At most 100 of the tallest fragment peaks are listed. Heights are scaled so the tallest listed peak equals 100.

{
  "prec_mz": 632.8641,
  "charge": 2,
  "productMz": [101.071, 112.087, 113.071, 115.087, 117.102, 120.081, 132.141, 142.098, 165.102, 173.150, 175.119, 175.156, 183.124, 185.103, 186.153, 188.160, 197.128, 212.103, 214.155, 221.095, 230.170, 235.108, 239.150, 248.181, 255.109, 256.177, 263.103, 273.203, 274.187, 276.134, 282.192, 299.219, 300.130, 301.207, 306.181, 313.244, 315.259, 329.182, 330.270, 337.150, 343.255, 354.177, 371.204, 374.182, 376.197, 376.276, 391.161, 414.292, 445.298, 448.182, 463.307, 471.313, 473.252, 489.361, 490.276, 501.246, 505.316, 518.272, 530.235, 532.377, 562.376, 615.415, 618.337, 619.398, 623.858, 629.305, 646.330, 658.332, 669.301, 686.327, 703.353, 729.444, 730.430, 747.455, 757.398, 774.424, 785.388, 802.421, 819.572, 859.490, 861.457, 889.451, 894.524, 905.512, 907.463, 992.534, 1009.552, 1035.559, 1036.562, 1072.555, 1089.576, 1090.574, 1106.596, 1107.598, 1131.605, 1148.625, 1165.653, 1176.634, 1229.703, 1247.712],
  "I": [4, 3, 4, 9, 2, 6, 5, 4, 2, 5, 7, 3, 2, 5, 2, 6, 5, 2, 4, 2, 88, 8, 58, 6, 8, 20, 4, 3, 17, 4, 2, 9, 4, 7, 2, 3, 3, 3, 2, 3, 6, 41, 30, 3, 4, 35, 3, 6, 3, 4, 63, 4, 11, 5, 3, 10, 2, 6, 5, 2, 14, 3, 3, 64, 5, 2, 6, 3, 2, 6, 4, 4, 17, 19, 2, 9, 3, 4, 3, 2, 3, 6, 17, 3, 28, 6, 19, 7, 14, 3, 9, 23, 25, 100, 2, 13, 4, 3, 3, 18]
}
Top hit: VRDFQGVSK(+229.16)
ID confidence: almost certain
Runners-up: nothing close
Formula: C53[13C]4H94N15[15N]O16
Precursor mass error: -0.1 ppm
Intensity explained: 58%
Cleavages seen: 8 of 8
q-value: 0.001
Source protein: Large ribosomal subunit protein uL5 (rplE, Q99S33)
Residues: 111-119
Taxon: Staphylococcus aureus
Precursor neutral mass: 1263.714 Da
Peaks accounted for: y_1 = 376.28 | y_2 = 463.31 | y_3 = 562.38 | y_4 = 619.40 | y_5 = 747.46 | y_6 = 894.52 | y_7 = 1009.55 | y_8 = 1165.65 | b_2 = 256.18 | b_3 = 371.20 | b_4 = 518.27 | b_5 = 646.33 | b_6 = 703.35 | b_7 = 802.42 | b_8 = 889.45 | y_2-H2O = 445.30 | y_5-H2O = 729.44 | y_5-NH3 = 730.43 | y_7-NH3 = 992.53 | y_8-NH3 = 1148.63 | b_2-NH3 = 239.15 | b_3-NH3 = 354.18 | b_4-NH3 = 501.25 | b_5-NH3 = 629.31 | b_6-NH3 = 686.33 | b_7-NH3 = 785.39 | a_4 = 490.28 | a_5 = 618.34 | a_7 = 774.42 | a_8 = 861.46 | precursor-H2O(2+) = 623.86 | internal-DF-CO = 235.11 | internal-DF = 263.10 | internal-FQ = 276.13 | internal-DFQ = 391.16 | internal-DFQG = 448.18 | immonium Q = 101.07 | immonium R-NH3 = 112.09 | immonium F = 120.08 | intact tag = 230.17

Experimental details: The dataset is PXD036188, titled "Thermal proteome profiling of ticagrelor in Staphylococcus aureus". Source species: Staphylococcus aureus. The protease used was trypsin. Acquired on Q Exactive.